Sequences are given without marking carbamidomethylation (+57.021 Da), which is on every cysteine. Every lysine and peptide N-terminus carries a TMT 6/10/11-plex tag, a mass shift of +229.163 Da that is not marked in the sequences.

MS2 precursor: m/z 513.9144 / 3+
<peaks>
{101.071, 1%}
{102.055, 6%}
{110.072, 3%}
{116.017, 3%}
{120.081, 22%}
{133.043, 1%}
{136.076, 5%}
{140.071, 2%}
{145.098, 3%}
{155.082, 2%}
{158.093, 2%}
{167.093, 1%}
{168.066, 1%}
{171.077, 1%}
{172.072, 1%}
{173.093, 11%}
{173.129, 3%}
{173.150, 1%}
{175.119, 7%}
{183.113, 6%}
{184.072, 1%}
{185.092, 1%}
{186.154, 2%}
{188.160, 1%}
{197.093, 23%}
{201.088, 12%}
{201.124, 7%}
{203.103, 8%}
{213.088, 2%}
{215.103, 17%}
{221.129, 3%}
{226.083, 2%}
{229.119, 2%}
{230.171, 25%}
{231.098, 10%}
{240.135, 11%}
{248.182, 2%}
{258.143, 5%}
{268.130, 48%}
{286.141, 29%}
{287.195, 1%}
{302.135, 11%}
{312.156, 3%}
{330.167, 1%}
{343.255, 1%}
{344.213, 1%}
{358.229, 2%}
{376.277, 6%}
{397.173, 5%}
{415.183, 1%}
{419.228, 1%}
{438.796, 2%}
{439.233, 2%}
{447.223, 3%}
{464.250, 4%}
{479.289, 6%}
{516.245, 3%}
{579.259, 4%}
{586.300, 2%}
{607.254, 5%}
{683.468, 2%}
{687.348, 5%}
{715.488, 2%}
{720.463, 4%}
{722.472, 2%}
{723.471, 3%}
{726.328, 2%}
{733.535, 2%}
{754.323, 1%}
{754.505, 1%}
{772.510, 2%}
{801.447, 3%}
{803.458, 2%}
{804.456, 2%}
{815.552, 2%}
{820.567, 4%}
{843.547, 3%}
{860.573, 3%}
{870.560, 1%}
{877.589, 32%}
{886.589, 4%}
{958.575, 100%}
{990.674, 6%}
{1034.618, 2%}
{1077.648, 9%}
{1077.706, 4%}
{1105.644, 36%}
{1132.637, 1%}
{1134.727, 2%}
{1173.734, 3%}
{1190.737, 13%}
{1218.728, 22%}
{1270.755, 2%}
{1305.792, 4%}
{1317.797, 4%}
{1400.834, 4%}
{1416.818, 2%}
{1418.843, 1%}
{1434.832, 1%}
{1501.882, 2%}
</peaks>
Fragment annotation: immonium F = 120.081; immonium C(cam) = 133.043; immonium Y = 136.076; y1-NH3 = 158.093; y1 = 175.119; tag ion = 230.171; b1 = 287.195; a2 = 419.228; y3 = 439.233; b2 = 447.223; a3 = 579.259; y4 = 586.300; b3 = 607.254; y5 = 687.348; a4 = 726.328; b4 = 754.323
Call: GCCFVTFYTR (90%)
Modified residues: only the fixed ones
Calculated monoisotopic mass: 1538.7213 Da
Precursor error: +0.0 ppm
Matched intensity: 13%

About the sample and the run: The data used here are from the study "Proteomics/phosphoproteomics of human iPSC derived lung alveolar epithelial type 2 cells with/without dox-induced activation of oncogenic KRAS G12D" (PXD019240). The sample material stems from Homo sapiens. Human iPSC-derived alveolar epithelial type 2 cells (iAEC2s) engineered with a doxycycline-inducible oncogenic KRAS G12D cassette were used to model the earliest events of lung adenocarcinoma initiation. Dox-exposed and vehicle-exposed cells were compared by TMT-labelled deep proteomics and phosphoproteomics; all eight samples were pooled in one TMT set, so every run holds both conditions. Experimental condition: strain: iPSC line with NKX2-1 GFP and SFTPC tdTomato reporters; material: iPSC-derived alveolar epithelial type 2 cells; genotype: doxycycline-inducible KRAS G12D in AAVS1; extract: whole proteome; tmt mix: doxycycline vs vehicle. Digest: trypsin. Source instrument: Q Exactive HF-X. Charge deconvolution was applied to those fragments whose charge was readable.